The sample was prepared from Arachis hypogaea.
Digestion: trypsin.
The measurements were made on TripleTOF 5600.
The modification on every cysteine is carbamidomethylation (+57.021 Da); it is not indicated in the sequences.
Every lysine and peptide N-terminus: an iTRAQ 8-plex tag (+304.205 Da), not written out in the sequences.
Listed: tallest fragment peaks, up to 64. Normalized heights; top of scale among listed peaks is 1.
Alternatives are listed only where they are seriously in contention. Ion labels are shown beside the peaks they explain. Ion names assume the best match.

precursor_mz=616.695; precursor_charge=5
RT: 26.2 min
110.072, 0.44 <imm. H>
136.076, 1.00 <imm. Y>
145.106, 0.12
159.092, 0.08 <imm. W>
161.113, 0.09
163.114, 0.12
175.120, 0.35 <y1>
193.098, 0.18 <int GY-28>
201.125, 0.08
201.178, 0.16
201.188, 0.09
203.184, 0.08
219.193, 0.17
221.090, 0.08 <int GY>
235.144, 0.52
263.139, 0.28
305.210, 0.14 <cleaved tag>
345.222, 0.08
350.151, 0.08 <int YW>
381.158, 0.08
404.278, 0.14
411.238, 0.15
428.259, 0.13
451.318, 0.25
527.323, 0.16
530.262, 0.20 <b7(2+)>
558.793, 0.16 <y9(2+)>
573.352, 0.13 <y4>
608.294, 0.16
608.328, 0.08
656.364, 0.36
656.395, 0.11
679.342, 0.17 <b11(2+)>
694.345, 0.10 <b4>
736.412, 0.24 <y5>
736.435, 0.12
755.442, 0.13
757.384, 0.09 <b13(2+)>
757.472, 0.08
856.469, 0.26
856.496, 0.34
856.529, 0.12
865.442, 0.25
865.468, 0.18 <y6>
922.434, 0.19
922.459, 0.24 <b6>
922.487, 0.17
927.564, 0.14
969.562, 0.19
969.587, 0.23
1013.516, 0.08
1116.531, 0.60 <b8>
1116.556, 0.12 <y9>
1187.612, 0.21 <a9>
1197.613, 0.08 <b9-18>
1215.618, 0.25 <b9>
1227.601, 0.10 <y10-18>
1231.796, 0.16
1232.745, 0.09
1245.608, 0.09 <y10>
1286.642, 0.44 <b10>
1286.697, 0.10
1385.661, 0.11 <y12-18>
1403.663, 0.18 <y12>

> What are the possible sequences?
CGTALDHGVAAVGYGTEGGHEYWIVR - 0.99

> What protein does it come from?
Cysteine proteinase (Ahy_A06g030910, A0A445CXS3), residues 293 to 318.

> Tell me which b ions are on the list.
b4, b6, b7, b8, b9, b10, b11 and b13.